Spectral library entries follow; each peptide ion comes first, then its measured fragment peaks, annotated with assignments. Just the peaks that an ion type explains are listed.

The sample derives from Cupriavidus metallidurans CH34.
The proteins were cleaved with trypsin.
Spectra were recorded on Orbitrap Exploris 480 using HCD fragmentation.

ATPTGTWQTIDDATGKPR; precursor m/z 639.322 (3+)
159.092; 34 = immonium W
171.113; 32 = int TP-28
173.092; 40 = b2
175.119; 30 = y1
181.097; 12 = int TP-18
199.108; 23 = int TP
201.123; 8 = int ID-28
229.118; 11 = int ID
238.119; 8 = int PTG-18
256.130; 10 = int PTG
272.172; 33 = y2
279.671; 12 = y5^2
288.136; 8 = int TW
315.146; 14 = int WQ
315.192; 11 = y6^2
357.178; 17 = int TPTG
457.289; 34 = y4
543.260; 10 = int PTGTW
558.339; 33 = y5
592.307; 9 = y11-18^2
592.803; 10 = y11-17^2
629.376; 36 = y6
671.318; 18 = int PTGTWQ
744.395; 40 = y7
773.385; 12 = y14^2
823.919; 9 = y15^2
859.425; 100 = y8
872.431; 14 = y16^2
972.511; 30 = y9
1073.561; 56 = y10
1184.595; 15 = y11-17
1201.626; 18 = y11
1387.695; 10 = y12
Chance of being right: 99%

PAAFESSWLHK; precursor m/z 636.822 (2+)
141.102; 80 = a2
147.113; 60 = y1
159.093; 26 = immonium W
169.097; 100 = b2
240.134; 68 = b3
266.161; 24 = y2-18
267.149; 54 = y2-17
284.173; 32 = y2
868.416; 68 = y7-18
1033.518; 28 = y8
1104.555; 39 = y9
1175.575; 30 = y10
Chance of being right: 99%

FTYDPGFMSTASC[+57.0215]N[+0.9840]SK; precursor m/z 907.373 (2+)
155.081; 42 = int PG
221.128; 100 = a2
231.112; 28 = b2-18
234.144; 78 = y2
237.124; 21 = int TY-28
249.123; 81 = b2
265.119; 17 = int TY
302.151; 35 = int PGF
349.168; 32 = y3
380.148; 45 = int TYD
394.172; 17 = b3-18
509.198; 16 = y4
520.218; 20 = int PGFMS
527.213; 19 = b4
596.233; 33 = y5
644.279; 22 = y12^2
667.268; 29 = y6
768.329; 19 = y7
855.350; 50 = y8
986.403; 34 = y9
1133.469; 22 = y10
1269.531; 18 = y12-18
1270.530; 23 = y12-17
1287.533; 98 = y12
Chance of being right: 99%

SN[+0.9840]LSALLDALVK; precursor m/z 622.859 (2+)
130.086; 11 = y1-17
131.081; 6 = int SA-28
147.113; 24 = y1
157.134; 4 = int AL-28
159.076; 7 = int SA
183.113; 12 = int LS-18
185.055; 4 = b2-18
185.128; 8 = int AL
201.123; 43 = int LS
203.066; 84 = b2
229.118; 11 = int N[+0.9840]L
246.181; 20 = y2
254.150; 5 = int LSA-18
272.160; 16 = int LSA
284.198; 3 = int ALV
288.155; 60 = a3
298.139; 13 = b3-18
300.155; 29 = int LDA
316.150; 20 = b3
342.204; 7 = int LLD
359.265; 15 = y3
375.187; 4 = a4
385.172; 9 = b4-18
385.245; 12 = int LSAL
399.223; 7 = int DALV
403.182; 4 = b4
413.239; 26 = int ALLD
430.302; 28 = y4
446.226; 3 = a5
456.208; 8 = b5-18
456.282; 5 = y9-18^2
474.219; 3 = b5
545.330; 24 = y5
658.413; 33 = y6
771.497; 36 = y7
842.534; 32 = y8
911.556; 4 = y9-18
929.565; 100 = y9
1042.646; 6 = y10
Chance of being right: 98%

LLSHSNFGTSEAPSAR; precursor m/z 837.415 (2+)
175.119; 19 = y1
197.102; 17 = int SH-28
199.179; 16 = a2
207.087; 7 = int SH-18
225.098; 53 = int SH
227.176; 11 = b2
430.242; 28 = y4
433.258; 13 = b4-18
451.263; 13 = b4
501.278; 27 = y5
538.295; 10 = b5
671.804; 8 = y13-18^2
672.310; 14 = y13-17^2
680.810; 43 = y13^2
715.333; 18 = y14-18^2
717.351; 18 = y7
724.328; 20 = y14^2
828.404; 20 = p-18^2
875.424; 57 = y9
1022.498; 41 = y10
1136.530; 59 = y11
1206.551; 10 = y12-17
1223.561; 100 = y12
1447.664; 15 = y14
Chance of being right: 99%

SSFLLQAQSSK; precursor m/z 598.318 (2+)
129.102; 63 = y1-18
130.086; 14 = y1-17
147.076; 22 = a2
147.113; 30 = y1
157.061; 8 = b2-18
175.072; 18 = b2
199.180; 14 = int LL-28
200.103; 12 = int QA
227.177; 10 = int LL
233.165; 33 = int FL-28
234.145; 15 = y2
242.150; 24 = int LQ
261.159; 29 = int FL
304.129; 100 = b3-18
313.188; 8 = int LQA
321.176; 38 = y3
322.139; 42 = b3
328.159; 8 = int QAQ
431.227; 10 = y4-18
432.211; 15 = y4-17
435.223; 14 = b4
449.235; 19 = y4
520.271; 53 = y5
631.304; 29 = y6-17
648.331; 52 = y6
761.415; 93 = y7
874.503; 37 = y8
1021.576; 10 = y9
Chance of being right: 99%